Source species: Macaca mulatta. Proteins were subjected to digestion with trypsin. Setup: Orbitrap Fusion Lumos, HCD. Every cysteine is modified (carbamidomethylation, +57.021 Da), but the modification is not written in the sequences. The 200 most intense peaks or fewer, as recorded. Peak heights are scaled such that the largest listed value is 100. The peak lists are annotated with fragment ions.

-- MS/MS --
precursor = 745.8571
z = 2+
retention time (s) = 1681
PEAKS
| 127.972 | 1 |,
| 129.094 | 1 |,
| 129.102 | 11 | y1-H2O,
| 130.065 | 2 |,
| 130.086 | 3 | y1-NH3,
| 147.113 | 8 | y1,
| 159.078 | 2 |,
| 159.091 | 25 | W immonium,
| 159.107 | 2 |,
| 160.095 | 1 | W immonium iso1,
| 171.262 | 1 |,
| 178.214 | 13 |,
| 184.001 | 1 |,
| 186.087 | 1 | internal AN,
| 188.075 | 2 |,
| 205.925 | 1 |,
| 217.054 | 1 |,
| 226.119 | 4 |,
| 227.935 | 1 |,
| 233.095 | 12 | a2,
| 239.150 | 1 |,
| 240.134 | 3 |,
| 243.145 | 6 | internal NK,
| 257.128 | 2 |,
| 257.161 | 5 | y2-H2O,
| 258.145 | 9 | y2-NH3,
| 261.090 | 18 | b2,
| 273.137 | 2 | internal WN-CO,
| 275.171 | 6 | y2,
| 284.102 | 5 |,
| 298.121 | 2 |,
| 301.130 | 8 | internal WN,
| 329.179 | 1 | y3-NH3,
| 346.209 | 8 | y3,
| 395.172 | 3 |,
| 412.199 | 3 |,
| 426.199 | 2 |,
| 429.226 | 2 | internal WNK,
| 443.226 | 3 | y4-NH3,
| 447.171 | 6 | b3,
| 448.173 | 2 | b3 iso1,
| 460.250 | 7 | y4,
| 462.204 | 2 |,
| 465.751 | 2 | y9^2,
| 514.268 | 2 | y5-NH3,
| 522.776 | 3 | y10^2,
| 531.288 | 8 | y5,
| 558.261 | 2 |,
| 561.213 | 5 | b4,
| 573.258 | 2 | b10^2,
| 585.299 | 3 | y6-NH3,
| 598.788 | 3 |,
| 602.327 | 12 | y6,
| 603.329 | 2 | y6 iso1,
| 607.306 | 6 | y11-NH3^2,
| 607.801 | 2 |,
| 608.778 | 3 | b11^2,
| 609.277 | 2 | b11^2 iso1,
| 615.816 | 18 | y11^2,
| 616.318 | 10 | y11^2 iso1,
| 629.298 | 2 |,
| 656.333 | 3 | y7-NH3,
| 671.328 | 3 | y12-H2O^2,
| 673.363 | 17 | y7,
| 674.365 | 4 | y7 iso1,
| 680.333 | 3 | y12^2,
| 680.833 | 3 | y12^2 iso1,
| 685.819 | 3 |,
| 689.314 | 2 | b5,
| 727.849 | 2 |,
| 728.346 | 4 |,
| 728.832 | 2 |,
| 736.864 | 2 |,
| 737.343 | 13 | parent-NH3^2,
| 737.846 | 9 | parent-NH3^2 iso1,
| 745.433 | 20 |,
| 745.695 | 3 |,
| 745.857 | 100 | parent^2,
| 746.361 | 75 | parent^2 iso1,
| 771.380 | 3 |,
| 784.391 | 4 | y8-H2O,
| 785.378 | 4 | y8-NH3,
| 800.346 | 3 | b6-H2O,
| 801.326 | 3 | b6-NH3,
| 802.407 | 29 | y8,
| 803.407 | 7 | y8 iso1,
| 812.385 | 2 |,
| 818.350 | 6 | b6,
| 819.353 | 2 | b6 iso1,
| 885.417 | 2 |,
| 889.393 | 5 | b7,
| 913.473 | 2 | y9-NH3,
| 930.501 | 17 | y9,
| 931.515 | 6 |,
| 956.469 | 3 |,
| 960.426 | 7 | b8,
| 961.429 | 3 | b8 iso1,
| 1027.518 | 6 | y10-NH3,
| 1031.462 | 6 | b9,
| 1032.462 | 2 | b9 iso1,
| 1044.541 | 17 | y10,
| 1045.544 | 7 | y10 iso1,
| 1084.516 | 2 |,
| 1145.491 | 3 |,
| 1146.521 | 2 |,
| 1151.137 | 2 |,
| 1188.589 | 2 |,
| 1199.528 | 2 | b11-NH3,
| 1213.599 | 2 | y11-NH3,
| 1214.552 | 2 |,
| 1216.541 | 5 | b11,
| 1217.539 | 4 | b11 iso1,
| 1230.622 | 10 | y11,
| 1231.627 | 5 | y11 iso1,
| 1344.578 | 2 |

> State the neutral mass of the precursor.
Multiplying (m/z − 1.00728) by 2 gives a neutral mass of 1489.700 Da.

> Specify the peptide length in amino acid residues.
13 residues in total.

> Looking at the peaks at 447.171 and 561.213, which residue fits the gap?
It works out to 114.042, which fits asparagine (N) (residue mass 114.043).

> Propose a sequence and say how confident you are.
MEWNKEAAANAQK, secure

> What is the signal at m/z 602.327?
m/z 602.327 is y6: the last 6 residues (AANAQK), charge 1+.

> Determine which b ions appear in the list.
b2, b3, b4, b5, b6, b7, b8, b9, b10 and b11.